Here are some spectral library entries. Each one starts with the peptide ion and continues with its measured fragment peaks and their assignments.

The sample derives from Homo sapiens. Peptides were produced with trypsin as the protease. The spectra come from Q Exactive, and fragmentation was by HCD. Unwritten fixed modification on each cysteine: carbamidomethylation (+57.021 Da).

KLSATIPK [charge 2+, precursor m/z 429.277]
101.071 / 42
101.108 / 48 "a1"
110.072 / 126
115.087 / 42
120.081 / 62
129.102 / 999 "y1-H2O"
130.065 / 45
130.086 / 203 "y1-NH3"
132.081 / 93
133.061 / 102
136.076 / 336
141.102 / 62
147.113 / 233 "y1"
149.046 / 40
159.092 / 274
167.056 / 63
170.060 / 352
173.092 / 41
175.119 / 108
193.097 / 77
197.165 / 90
201.123 / 564
209.129 / 45
225.097 / 43
226.155 / 171 "y2-H2O"
227.138 / 50 "y2-NH3"
229.118 / 42
239.116 / 41
242.113 / 77 "int(SAT-H2O)"
242.186 / 55 "b2"
244.141 / 55
244.166 / 819 "y2"
260.123 / 66 "int(SAT)"
261.158 / 47
266.160 / 48
275.207 / 45
335.679 / 104
354.143 / 51
355.196 / 98
359.028 / 381
362.209 / 44
371.215 / 43
373.208 / 61 "int(LSAT)"
412.267 / 42
420.208 / 50
420.763 / 59 "prec-NH3 2+"
427.191 / 40
445.242 / 42
466.268 / 43
468.280 / 54
476.235 / 188
482.236 / 82
501.302 / 57 "b5"
513.319 / 45
573.299 / 55
586.390 / 57 "a6"
610.327 / 41
614.387 / 67 "b6"
616.370 / 229 "y6"
628.341 / 271
663.326 / 43
670.354 / 162
671.349 / 51
729.451 / 130 "y7"
Estimated confidence: very strong